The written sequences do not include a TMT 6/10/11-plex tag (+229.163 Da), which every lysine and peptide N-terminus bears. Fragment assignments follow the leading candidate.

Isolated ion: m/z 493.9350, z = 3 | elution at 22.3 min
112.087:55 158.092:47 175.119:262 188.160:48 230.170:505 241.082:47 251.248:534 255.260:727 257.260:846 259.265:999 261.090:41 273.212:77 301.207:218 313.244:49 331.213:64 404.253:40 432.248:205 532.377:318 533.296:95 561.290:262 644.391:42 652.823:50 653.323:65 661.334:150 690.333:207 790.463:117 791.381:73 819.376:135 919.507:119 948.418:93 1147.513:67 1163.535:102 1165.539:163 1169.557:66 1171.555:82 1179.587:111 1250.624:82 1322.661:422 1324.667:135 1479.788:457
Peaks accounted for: {"immonium R-NH3": 112.09, "y1-NH3": 158.09, "y1": 175.12, "whole tag": 230.17, "a1": 273.21, "b1": 301.21, "y3++": 331.21, "a2": 404.25, "b2": 432.25, "y2": 532.38, "a3": 533.30, "b3": 561.29, "y3-NH3": 644.39, "b4": 690.33, "y4": 790.46, "a5": 791.38, "b5": 819.38, "y5": 919.51, "b6": 948.42, "y7": 1179.59, "prec": 1479.79}
Sequence: AMEEEEKR
Match confidence: secure, 99%
Calculated monoisotopic mass: 1478.7805 Da
Matched intensity: 43%
Cleavages seen: 7 of 7
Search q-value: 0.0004
Observed mass: 1478.783 Da

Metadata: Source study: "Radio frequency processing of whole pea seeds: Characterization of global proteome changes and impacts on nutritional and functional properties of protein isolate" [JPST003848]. Sample species: Lathyrus oleraceus subsp. oleraceus. Sample conditions: material: seed protein isolate. Protein digestion was performed with trypsin. Instrument = Q Exactive.